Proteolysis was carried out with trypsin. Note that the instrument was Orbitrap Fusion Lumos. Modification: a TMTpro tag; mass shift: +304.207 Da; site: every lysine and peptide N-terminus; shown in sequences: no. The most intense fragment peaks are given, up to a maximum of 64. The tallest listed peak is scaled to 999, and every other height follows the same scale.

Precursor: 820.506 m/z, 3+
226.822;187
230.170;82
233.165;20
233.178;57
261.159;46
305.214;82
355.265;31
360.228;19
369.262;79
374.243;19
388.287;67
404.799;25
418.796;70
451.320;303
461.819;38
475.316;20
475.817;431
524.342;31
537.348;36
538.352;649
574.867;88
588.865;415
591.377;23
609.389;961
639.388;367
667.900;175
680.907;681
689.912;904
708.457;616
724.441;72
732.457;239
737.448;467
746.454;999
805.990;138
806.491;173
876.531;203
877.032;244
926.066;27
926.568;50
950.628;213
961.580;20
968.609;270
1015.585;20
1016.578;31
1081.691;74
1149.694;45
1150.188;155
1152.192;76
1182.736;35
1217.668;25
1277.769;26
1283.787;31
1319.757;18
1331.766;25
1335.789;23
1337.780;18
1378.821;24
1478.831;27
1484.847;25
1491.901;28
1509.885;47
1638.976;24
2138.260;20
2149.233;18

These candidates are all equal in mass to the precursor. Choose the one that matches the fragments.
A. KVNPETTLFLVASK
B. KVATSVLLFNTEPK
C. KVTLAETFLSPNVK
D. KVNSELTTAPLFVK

Result: A, KVNPETTLFLVASK.

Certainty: 99%
Ion assignments: 233.165 (int LF-CO) | 261.159 (int LF) | 305.214 (tag ion) | 360.228 (int FLV) | 369.262 (b1 2+) | 374.243 (int LFL) | 418.796 (b2 2+) | 451.320 (y1) | 475.817 (b3 2+) | 524.342 (b4 2+) | 538.352 (y2) | 588.865 (b5 2+) | 591.377 (y3-H2O) | 609.389 (y3) | 639.388 (b6 2+) | 680.907 (b7-H2O 2+) | 689.912 (b7 2+) | 708.457 (y4) | 737.448 (b8-H2O 2+) | 746.454 (b8 2+) | 876.531 (b10 2+) | 877.032 (b10 2+ isotope) | 926.066 (b11 2+) | 926.568 (b11 2+ isotope) | 950.628 (b3) | 961.580 (b12 2+) | 968.609 (y6) | 1081.691 (y7) | 1182.736 (y8) | 1277.769 (b6) | 1283.787 (y9) | 1378.821 (b7) | 1491.901 (b8) | 1509.885 (y11) | 1638.976 (b9)